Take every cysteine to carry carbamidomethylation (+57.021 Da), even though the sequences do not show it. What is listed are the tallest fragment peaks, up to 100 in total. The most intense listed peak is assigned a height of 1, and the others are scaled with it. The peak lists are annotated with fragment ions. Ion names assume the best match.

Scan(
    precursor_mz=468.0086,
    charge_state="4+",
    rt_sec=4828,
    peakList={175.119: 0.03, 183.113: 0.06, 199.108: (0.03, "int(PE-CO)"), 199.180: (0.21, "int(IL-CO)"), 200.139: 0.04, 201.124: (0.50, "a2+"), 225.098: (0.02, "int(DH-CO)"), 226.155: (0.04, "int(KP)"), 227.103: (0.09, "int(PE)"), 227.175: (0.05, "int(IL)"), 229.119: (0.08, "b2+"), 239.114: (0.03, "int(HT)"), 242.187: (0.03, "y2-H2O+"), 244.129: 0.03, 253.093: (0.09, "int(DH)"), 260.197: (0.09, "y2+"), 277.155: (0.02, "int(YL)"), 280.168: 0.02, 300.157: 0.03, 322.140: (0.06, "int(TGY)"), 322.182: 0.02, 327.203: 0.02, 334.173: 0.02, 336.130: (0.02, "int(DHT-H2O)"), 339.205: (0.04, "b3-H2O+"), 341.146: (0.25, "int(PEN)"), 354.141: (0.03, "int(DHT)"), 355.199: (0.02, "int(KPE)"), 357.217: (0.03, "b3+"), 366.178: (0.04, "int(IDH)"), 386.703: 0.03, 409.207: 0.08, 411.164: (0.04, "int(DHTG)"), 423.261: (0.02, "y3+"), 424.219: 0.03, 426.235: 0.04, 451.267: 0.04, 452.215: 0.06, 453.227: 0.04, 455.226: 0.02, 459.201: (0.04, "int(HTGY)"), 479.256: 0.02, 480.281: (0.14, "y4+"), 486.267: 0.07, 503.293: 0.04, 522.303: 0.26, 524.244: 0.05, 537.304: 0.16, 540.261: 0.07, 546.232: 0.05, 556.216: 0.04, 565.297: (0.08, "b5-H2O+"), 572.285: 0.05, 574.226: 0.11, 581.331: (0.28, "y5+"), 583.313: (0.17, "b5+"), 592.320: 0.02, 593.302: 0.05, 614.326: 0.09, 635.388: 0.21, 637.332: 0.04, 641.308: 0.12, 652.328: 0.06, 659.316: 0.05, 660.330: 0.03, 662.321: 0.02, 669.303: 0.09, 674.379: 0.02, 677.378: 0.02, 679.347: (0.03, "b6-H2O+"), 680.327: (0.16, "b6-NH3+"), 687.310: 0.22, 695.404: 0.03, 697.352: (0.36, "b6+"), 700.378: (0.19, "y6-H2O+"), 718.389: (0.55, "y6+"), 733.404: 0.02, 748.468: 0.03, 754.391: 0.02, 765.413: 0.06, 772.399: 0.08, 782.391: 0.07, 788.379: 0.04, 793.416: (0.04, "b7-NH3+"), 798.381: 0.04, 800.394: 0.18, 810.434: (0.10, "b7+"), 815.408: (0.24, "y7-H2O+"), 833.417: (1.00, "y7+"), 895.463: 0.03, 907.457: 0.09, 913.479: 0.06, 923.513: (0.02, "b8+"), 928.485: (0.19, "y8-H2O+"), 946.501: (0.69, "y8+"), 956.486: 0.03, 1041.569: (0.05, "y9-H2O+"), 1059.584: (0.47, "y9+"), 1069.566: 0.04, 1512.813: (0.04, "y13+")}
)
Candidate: DLKPENILIDHTGYLK (prob. 0.65); alternatively DLKPENILLDHTGYIK (prob. 0.35)
Apparently also in the isolation window: ADIIAYLR (2+, m/z 467.77): 175.119 = y1+ | 300.157 = b3+ | 451.267 = y3+ | 522.303 = y4+ | 635.388 = y5+ | 748.468 = y6+

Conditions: Proteins were subjected to digestion with trypsin. Acquisition instrument: Orbitrap Fusion Lumos.